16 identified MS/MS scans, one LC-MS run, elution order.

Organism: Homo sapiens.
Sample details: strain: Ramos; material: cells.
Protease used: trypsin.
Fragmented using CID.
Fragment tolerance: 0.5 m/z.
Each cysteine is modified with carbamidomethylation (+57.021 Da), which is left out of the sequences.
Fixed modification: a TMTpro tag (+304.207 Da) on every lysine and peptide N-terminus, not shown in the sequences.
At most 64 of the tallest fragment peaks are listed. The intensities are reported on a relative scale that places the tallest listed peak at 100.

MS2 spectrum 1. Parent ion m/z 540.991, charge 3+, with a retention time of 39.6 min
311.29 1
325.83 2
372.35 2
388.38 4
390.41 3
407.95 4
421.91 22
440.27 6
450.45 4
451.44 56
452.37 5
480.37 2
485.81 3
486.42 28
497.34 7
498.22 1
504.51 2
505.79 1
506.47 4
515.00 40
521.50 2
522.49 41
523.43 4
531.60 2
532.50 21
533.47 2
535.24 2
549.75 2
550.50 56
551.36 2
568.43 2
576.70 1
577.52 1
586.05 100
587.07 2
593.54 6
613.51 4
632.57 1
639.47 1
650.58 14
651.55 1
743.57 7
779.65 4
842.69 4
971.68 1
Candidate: GGIPNVEGAAK - 0.99
Peak assignments: y1 = 451.44 | y2 = 522.49 | y3 = 593.54 | y4 = 650.58 | y5 = 779.65 | y5^2+ = 390.41 | b3 = 532.50 | b5 = 743.57 | b6 = 842.69 | b6^2+ = 421.91 | b7 = 971.68 | b7^2+ = 486.42 | b8^2+ = 515.00 | b9^2+ = 550.50 | b10^2+ = 586.05 | y1 13C = 452.37 | y2 13C = 523.43 | b3 13C = 533.47 | y4 13C = 651.55

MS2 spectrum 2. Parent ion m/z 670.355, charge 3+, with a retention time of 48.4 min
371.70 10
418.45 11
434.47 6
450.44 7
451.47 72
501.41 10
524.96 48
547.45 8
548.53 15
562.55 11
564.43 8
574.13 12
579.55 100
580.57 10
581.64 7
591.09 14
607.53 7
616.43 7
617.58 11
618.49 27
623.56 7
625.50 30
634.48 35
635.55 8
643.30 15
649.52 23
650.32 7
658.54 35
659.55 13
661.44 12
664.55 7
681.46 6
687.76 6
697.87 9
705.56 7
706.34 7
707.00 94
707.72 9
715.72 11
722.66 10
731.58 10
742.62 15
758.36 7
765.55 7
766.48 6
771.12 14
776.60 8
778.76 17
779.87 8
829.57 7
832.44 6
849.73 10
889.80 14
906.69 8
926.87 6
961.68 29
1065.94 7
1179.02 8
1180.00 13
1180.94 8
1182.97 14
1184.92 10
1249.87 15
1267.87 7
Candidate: ITVCATDDSYQK - 0.99
Peak assignments: y1 = 451.47 | y2 = 579.55 | y3 = 742.62 | y4 = 829.57 | y8^2+ = 616.43 | b1 = 418.45 | b3 = 618.49 | b5 = 849.73 | b8^2+ = 591.09 | b9 = 1267.87 | b9^2+ = 634.48 | y1-NH3 = 434.47 | y2-NH3 = 562.55 | y8-H2O^2+ = 607.53 | b2-H2O = 501.41 | b9-H2O^2+ = 625.50 | b10-H2O^2+ = 707.00 | b11-H2O^2+ = 771.12 | precursor-H2O^3+ = 664.55 | y2 13C = 580.57

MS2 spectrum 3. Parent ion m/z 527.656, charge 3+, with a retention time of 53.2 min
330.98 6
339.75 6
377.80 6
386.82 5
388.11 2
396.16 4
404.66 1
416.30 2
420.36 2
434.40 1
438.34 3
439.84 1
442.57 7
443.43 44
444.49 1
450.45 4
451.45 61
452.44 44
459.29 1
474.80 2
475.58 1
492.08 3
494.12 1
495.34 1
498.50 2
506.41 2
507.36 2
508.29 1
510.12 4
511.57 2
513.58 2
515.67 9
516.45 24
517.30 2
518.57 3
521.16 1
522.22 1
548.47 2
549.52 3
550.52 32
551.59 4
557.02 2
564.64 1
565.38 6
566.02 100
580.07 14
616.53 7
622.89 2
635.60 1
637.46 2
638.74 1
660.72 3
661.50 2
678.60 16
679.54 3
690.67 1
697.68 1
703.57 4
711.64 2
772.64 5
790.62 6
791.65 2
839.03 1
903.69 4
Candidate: DPVSSLQVK - 0.99
Peak assignments: y1 = 451.45 | y2 = 550.52 | y3 = 678.60 | b3 = 616.53 | b4 = 703.57 | b5 = 790.62 | b6 = 903.69 | b7^2+ = 516.45 | b8^2+ = 566.02 | b6-H2O^2+ = 443.43 | y2 13C = 551.59 | y3 13C = 679.54

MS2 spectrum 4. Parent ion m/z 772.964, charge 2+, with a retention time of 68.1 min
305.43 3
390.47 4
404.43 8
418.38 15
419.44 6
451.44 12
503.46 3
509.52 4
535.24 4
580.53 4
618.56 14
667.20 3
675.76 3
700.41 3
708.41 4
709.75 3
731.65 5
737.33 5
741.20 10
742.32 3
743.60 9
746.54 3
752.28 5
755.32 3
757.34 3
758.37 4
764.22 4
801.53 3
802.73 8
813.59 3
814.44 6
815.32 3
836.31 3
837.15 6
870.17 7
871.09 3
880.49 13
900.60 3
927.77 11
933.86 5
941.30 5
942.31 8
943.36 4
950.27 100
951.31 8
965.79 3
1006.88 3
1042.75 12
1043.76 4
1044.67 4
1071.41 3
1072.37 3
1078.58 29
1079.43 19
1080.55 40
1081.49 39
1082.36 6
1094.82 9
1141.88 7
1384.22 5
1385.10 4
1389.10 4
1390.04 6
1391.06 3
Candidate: VVDLAYEK - 0.99
Peak assignments: y1 = 451.44 | y2 = 580.53 | y3 = 743.60 | y5 = 927.77 | y6 = 1042.75 | y7 = 1141.88 | b1 = 404.43 | b2 = 503.46 | b3 = 618.56 | b4 = 731.65 | b5 = 802.73 | b6 = 965.79 | b7 = 1094.82 | precursor-H2O^2+ = 764.22 | y6 13C = 1043.76

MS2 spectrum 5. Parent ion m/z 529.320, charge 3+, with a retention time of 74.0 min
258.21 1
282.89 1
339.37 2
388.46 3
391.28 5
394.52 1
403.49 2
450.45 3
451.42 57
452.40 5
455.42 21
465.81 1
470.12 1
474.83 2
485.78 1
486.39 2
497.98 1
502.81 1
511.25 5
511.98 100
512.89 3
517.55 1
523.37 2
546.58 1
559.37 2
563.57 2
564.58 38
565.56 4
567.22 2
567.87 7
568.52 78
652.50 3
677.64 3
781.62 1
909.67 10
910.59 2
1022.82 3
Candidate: FAEEQLLK - 0.99
Peak assignments: y1 = 451.42 | y2 = 564.58 | y3 = 677.64 | y3^2+ = 339.37 | y7^2+ = 567.87 | b3 = 652.50 | b4^2+ = 391.28 | b5 = 909.67 | b5^2+ = 455.42 | b6 = 1022.82 | b6^2+ = 511.98 | y2 13C = 565.56 | b5 13C = 910.59

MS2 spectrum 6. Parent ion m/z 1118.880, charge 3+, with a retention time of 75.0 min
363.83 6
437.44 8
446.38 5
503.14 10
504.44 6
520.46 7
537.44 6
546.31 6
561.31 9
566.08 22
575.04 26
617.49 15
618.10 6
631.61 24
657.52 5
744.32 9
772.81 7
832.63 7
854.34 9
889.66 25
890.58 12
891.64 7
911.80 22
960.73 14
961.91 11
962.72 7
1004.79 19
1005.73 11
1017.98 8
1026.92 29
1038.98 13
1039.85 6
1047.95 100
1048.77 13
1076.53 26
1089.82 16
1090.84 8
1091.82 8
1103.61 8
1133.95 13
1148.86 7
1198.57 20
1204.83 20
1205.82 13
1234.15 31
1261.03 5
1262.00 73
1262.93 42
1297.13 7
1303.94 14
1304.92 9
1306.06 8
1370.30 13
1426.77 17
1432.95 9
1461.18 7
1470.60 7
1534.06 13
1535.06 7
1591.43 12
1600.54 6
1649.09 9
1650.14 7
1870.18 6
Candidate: SGAHSFISGLPQGYDTEVDEAGSQLSGGQR - 0.99
Peak assignments: y5 = 504.44 | y6 = 617.49 | y8 = 832.63 | y9 = 889.66 | y10 = 960.73 | y11 = 1089.82 | y12 = 1204.83 | y13 = 1303.94 | y14 = 1432.95 | y15 = 1534.06 | y16 = 1649.09 | y20^2+ = 1047.95 | b3 = 520.46 | b4 = 657.52 | b6^2+ = 446.38 | b7 = 1004.79 | b7^2+ = 503.14 | b8 = 1091.82 | b9 = 1148.86 | b9^2+ = 575.04 | b10 = 1262.00 | b10^2+ = 631.61 | b12^2+ = 744.32 | b13^2+ = 772.81 | b14^2+ = 854.34 | b15^2+ = 911.80 | b17^2+ = 1026.92 | b18^2+ = 1076.53 | b19^2+ = 1133.95 | b20^2+ = 1198.57 | b17-H2O^2+ = 1017.98 | b26-H2O^2+ = 1461.18 | y9 13C = 890.58 | b7 13C = 1005.73 | y11 13C = 1090.84 | y12 13C = 1205.82 | b10 13C = 1262.93 | y13 13C = 1304.92 | y15 13C = 1535.06 | y16 13C = 1650.14

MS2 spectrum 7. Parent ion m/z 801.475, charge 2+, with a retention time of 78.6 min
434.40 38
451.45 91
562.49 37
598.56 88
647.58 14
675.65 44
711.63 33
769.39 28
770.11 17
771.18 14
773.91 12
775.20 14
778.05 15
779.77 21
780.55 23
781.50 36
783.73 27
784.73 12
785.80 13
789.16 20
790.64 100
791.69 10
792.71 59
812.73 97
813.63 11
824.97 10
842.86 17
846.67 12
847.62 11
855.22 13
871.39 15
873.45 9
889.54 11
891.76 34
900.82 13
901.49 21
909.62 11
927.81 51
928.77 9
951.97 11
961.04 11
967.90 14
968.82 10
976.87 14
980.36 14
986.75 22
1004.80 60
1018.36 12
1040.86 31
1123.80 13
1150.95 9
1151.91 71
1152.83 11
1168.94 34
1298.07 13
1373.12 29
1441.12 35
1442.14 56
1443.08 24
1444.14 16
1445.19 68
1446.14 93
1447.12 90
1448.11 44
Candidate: EQIDTLFK - 0.99
Peak assignments: y1 = 451.45 | y2 = 598.56 | y3 = 711.63 | y4 = 812.73 | y5 = 927.81 | y6 = 1040.86 | y7 = 1168.94 | b1 = 434.40 | b2 = 562.49 | b3 = 675.65 | b4 = 790.64 | b5 = 891.76 | b6 = 1004.80 | b7 = 1151.91 | b6-H2O = 986.75 | a3 = 647.58 | a7 = 1123.80 | precursor-H2O^2+ = 792.71 | b4 13C = 791.69 | y4 13C = 813.63 | y5 13C = 928.77 | b7 13C = 1152.83

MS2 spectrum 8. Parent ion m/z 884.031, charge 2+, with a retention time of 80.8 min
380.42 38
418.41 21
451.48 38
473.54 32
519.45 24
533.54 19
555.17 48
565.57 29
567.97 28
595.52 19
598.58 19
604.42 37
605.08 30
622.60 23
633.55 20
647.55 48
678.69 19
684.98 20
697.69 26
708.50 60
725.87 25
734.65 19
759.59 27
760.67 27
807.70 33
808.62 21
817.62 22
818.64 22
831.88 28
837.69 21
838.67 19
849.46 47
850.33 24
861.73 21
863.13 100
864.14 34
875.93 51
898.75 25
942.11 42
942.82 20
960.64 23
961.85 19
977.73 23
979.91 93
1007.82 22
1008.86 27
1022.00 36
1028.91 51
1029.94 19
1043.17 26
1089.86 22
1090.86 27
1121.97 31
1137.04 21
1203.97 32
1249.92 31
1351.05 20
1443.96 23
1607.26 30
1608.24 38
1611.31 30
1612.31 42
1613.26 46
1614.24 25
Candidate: INDITVEINK - 0.90
Peak assignments: y1 = 451.48 | y2 = 565.57 | y3 = 678.69 | y4 = 807.70 | y6 = 1007.82 | b1 = 418.41 | b3 = 647.55 | b5 = 861.73 | b6 = 960.64 | b7 = 1089.86 | b6-H2O = 942.82 | y4 13C = 808.62

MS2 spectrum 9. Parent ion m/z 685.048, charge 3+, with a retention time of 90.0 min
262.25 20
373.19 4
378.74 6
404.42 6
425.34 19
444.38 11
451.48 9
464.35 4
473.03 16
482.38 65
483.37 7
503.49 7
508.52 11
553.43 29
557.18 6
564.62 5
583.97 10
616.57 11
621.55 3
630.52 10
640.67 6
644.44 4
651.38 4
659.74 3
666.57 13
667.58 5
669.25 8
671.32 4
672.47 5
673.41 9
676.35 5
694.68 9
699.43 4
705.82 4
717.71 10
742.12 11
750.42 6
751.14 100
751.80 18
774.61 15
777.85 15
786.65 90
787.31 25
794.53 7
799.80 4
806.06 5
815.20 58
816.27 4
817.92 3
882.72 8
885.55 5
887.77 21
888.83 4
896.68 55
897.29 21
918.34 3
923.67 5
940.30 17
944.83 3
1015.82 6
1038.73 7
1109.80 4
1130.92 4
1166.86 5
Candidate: VVLTGIGADEQLAGYSR - 0.99
Peak assignments: y2 = 262.25 | y3 = 425.34 | y4 = 482.38 | y5 = 553.43 | y6 = 666.57 | y7 = 794.53 | y8 = 923.67 | y9 = 1038.73 | y11^2+ = 583.97 | y12^2+ = 640.67 | b1 = 404.42 | b2 = 503.49 | b3 = 616.57 | b4 = 717.71 | b5 = 774.61 | b6^2+ = 444.38 | b7 = 944.83 | b7^2+ = 473.03 | b8 = 1015.82 | b8^2+ = 508.52 | b9 = 1130.92 | b10^2+ = 630.52 | b11^2+ = 694.68 | b12^2+ = 751.14 | b13^2+ = 786.65 | b14^2+ = 815.20 | b15^2+ = 896.68 | b16^2+ = 940.30 | y4-H2O = 464.35 | b10-H2O^2+ = 621.55 | b12-H2O^2+ = 742.12 | b13-H2O^2+ = 777.85 | b14-H2O^2+ = 806.06 | b6 or b15-H2O^2+ = 887.77 | y4 13C = 483.37 | y6 13C = 667.58

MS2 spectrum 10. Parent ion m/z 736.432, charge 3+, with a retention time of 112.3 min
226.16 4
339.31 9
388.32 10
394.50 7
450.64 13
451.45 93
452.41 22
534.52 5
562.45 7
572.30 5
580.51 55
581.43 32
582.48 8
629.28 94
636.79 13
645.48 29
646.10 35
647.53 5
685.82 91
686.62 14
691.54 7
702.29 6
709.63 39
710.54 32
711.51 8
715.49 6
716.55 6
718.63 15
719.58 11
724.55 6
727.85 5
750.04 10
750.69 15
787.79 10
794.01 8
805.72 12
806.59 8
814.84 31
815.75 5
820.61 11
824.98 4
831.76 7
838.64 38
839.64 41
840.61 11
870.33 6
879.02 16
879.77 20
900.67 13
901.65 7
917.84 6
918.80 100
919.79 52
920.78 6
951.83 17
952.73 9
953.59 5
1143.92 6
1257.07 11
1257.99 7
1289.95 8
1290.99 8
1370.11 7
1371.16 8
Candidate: TQLASLPQIIEEEK - 0.99
Peak assignments: y1 = 451.45 | y2 = 580.51 | y3 = 709.63 | y4 = 838.64 | y5 = 951.83 | y8 = 1289.95 | y8^2+ = 645.48 | y9^2+ = 702.29 | b2 = 534.52 | b3 = 647.53 | b4 = 718.63 | b6 = 918.80 | b8 = 1143.92 | b9 = 1257.07 | b9^2+ = 629.28 | b10 = 1370.11 | b10^2+ = 685.82 | b11^2+ = 750.04 | b12^2+ = 814.84 | b13^2+ = 879.02 | y2-H2O = 562.45 | y3-H2O = 691.54 | y4-H2O = 820.61 | y8-H2O^2+ = 636.79 | b6-H2O = 900.67 | b13-H2O^2+ = 870.33 | b5 or b12-H2O^2+ = 805.72 | y1 13C = 452.41 | b6-H2O 13C = 901.65 | b6 13C = 919.79 | y5 13C = 952.73 | b9 13C = 1257.99 | b10 13C = 1371.16

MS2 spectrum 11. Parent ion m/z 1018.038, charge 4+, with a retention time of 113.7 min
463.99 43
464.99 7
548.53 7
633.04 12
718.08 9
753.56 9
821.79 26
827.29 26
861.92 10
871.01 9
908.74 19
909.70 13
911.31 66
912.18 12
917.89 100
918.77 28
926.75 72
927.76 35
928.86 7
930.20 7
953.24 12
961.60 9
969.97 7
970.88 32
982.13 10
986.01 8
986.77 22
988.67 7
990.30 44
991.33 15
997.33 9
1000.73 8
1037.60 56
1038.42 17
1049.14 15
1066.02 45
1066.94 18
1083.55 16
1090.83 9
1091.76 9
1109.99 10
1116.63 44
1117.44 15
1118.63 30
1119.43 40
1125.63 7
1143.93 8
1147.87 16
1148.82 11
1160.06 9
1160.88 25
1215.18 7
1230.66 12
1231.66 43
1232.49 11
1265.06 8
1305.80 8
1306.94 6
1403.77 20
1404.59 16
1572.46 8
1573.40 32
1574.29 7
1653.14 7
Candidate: ETSTNGPVSQEAFSVTGPAAPGCVGVPGALPPPSPK - 0.90
Peak assignments: y2 = 548.53 | y6 = 926.75 | y6^2+ = 463.99 | y10^2+ = 633.04 | y16^2+ = 917.89 | y17^2+ = 953.24 | y18^2+ = 988.67 | y20^2+ = 1066.02 | b10 = 1305.80 | b11^2+ = 718.08 | b12^2+ = 753.56 | b20^2+ = 1118.63 | b30^2+ = 1572.46 | y6 13C = 927.76 | b10 13C = 1306.94

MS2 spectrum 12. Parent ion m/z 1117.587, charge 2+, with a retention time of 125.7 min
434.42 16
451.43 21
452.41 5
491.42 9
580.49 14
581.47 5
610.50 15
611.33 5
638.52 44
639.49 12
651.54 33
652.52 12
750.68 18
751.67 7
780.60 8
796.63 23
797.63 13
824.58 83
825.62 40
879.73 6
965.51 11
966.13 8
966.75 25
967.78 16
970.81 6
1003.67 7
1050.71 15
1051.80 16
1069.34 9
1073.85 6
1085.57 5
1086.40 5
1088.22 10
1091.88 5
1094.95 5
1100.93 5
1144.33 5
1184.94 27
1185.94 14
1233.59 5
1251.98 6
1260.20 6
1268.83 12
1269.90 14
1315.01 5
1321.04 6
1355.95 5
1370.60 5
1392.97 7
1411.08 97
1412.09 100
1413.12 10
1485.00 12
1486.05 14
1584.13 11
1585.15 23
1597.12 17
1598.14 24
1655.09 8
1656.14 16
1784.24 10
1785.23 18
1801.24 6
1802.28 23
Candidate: EGFWPEAFSEVAEK - 0.99
Peak assignments: y1 = 451.43 | y2 = 580.49 | y3 = 651.54 | y4 = 750.68 | y5 = 879.73 | y6 = 966.75 | y8 = 1184.94 | y10 = 1411.08 | y11 = 1597.12 | y13 = 1801.24 | b1 = 434.42 | b2 = 491.42 | b3 = 638.52 | b4 = 824.58 | b6 = 1050.71 | b8 = 1268.83 | b9 = 1355.95 | b10 = 1485.00 | b12 = 1655.09 | y10-H2O = 1392.97 | a3 = 610.50 | a4 = 796.63 | y1 13C = 452.41 | y2 13C = 581.47 | b3 13C = 639.49 | y3 13C = 652.52 | y4 13C = 751.67 | b4 13C = 825.62 | y6 13C = 967.78 | y8 13C = 1185.94 | y10 13C = 1412.09 | b10 13C = 1486.05

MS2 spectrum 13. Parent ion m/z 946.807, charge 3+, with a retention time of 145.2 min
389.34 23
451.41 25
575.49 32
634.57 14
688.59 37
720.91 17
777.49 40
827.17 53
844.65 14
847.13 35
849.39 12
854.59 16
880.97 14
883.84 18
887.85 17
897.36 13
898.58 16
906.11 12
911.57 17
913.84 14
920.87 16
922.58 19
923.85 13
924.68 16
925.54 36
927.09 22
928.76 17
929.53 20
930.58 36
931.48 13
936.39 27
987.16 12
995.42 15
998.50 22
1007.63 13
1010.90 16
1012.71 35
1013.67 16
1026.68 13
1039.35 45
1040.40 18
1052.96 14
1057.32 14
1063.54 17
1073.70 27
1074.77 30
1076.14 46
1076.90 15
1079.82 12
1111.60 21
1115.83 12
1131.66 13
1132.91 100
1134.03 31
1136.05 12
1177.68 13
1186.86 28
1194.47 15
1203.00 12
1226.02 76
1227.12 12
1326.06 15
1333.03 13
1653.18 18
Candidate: NCATFNPTDDLVLNDGVLWDVR - 0.90
Peak assignments: y3 = 389.34 | y4 = 575.49 | y5 = 688.59 | y7 = 844.65 | y9 = 1073.70 | y10 = 1186.86 | b5 = 898.58 | b6 = 1012.71 | b11^2+ = 777.49 | b12^2+ = 827.17 | b13^2+ = 883.84 | b16^2+ = 1026.68 | b17^2+ = 1076.14 | b18^2+ = 1132.91 | b19^2+ = 1226.02 | b21^2+ = 1333.03 | y11-H2O^2+ = 634.57 | b6 13C = 1013.67

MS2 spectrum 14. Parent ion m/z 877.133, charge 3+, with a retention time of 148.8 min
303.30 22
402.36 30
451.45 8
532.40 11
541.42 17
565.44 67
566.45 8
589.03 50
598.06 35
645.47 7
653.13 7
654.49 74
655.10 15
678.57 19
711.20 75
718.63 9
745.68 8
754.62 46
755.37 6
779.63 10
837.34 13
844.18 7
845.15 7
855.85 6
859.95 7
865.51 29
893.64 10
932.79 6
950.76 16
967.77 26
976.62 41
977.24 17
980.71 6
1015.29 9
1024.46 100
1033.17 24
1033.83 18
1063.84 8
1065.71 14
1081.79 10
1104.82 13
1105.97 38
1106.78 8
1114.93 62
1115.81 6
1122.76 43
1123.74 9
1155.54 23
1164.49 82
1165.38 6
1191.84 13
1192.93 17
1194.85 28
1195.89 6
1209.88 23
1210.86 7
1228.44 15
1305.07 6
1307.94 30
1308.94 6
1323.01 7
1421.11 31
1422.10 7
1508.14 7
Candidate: GLQDFDTLLLSGDGNTLYVGAR - 0.99
Peak assignments: y3 = 303.30 | y4 = 402.36 | y5 = 565.44 | y6 = 678.57 | y7 = 779.63 | y8 = 893.64 | y9 = 950.76 | y10 = 1065.71 | y11 = 1122.76 | y12 = 1209.88 | y13 = 1323.01 | b5 = 865.51 | b6 = 980.71 | b7 = 1081.79 | b7^2+ = 541.42 | b8 = 1194.85 | b8^2+ = 598.06 | b9 = 1307.94 | b10 = 1421.11 | b10^2+ = 711.20 | b11 = 1508.14 | b11^2+ = 754.62 | b16^2+ = 976.62 | b17^2+ = 1033.17 | b18^2+ = 1114.93 | b19^2+ = 1164.49 | b20^2+ = 1192.93 | b21^2+ = 1228.44 | y9-H2O = 932.79 | y12-H2O = 1191.84 | y13-H2O^2+ = 653.13 | b7-H2O = 1063.84 | b11-H2O^2+ = 745.68 | b16-H2O^2+ = 967.77 | b17-H2O^2+ = 1024.46 | b18-H2O^2+ = 1105.97 | b19-H2O^2+ = 1155.54 | b4 or y14^2+ = 718.63 | y5 13C = 566.45 | y11 13C = 1123.74 | b8 13C = 1195.89 | y12 13C = 1210.86 | b9 13C = 1308.94 | b10 13C = 1422.10

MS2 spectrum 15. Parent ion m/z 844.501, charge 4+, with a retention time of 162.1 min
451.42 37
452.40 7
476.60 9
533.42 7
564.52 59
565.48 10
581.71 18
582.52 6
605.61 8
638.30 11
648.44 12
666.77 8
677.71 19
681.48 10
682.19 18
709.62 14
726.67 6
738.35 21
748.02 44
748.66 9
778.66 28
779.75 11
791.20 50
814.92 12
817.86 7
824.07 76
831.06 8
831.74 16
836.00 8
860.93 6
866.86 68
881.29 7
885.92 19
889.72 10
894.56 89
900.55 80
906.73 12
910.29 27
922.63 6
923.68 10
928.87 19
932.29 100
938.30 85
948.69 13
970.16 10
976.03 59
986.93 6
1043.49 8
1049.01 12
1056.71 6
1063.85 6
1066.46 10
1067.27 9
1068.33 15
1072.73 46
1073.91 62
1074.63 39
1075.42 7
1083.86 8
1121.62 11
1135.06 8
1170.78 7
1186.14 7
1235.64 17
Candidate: LDDKELEKLEDEVQTLLK - 0.99
Peak assignments: y1 = 451.42 | y2 = 564.52 | y3 = 677.71 | y4 = 778.66 | y5 = 906.73 | y13^2+ = 1083.86 | y15^3+ = 910.29 | y16^3+ = 948.69 | y17^3+ = 986.93 | b2 = 533.42 | b3 = 648.44 | b5^2+ = 605.61 | b7^2+ = 726.67 | b9^3+ = 666.77 | b10^3+ = 709.62 | b11^2+ = 1121.62 | b11^3+ = 748.02 | b12^2+ = 1186.14 | b12^3+ = 791.20 | b13^2+ = 1235.64 | b13^3+ = 824.07 | b14^3+ = 866.86 | b15^3+ = 900.55 | b16^3+ = 938.30 | b17^3+ = 976.03 | y5-NH3 = 889.72 | y1 13C = 452.40 | y2 13C = 565.48 | y4 13C = 779.75

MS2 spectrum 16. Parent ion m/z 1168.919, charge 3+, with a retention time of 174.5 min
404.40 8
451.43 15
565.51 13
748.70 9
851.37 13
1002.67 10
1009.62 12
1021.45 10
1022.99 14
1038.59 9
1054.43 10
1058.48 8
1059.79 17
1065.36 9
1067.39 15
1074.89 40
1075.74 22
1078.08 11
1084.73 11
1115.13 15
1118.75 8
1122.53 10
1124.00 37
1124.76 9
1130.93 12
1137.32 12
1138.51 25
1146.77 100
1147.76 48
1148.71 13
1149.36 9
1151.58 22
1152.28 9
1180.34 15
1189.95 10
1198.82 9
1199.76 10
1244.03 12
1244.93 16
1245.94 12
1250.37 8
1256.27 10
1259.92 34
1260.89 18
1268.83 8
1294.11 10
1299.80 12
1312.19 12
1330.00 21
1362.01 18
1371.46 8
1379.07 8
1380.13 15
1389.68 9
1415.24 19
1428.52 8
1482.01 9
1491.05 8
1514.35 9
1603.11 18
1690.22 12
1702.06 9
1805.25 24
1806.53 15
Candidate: MEPLGLEGLNMLSDPCALLPDPAVEESFR - 0.90
Peak assignments: y10 = 1146.77 | y11 = 1259.92 | y15^2+ = 851.37 | b2 = 565.51 | b7 = 1074.89 | b9 = 1244.93 | b12 = 1603.11 | b13 = 1690.22 | b14 = 1805.25 | b17^2+ = 1067.39 | b18^2+ = 1124.00 | b19^2+ = 1180.34 | y19-H2O^2+ = 1065.36 | b17-H2O^2+ = 1058.48 | b7 13C = 1075.74 | y10 13C = 1147.76 | b9 13C = 1245.94 | y11 13C = 1260.89